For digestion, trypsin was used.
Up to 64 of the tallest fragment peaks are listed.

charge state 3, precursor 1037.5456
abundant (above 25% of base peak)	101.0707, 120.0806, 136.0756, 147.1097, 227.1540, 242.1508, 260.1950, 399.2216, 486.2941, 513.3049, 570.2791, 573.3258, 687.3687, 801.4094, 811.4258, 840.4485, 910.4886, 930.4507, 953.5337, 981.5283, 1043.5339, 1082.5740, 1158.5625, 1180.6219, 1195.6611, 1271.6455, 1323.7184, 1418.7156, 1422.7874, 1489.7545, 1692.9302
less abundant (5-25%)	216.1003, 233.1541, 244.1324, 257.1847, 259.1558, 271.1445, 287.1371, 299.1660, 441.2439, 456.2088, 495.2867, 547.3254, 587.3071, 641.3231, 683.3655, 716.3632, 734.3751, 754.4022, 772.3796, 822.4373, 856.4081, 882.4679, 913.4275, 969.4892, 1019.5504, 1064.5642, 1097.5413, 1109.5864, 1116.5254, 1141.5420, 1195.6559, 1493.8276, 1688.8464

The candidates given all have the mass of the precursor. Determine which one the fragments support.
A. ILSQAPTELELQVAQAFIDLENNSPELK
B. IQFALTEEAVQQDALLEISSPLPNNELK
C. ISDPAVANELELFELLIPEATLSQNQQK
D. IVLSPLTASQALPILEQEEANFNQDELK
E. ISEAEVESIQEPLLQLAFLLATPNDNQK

Chosen: A (ILSQAPTELELQVAQAFIDLENNSPELK).

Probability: 99%
Fragment ions:
mz,ion
101.0707,imm(Q)
120.0806,imm(F)
216.1003,internal SQ
242.1508,internal LQ
260.1950,y2
287.1371,internal SQA
486.2941,y4
495.2867,b5-H2O
513.3049,b5
570.2791,internal PTELE
573.3258,y5
683.3655,internal PTELEL
687.3687,y6
801.4094,y7
822.4373,b8-H2O
840.4485,b8
913.4275,y8-NH3
930.4507,y8
953.5337,b9
1043.5339,y9
1064.5642,b10-H2O
1082.5740,b10
1141.5420,y10-NH3
1158.5625,y10
1195.6559,b11
1271.6455,y11
1323.7184,b12
1418.7156,y12
1422.7874,b13
1489.7545,y13
1493.8276,b14
1688.8464,y15
1692.9302,b16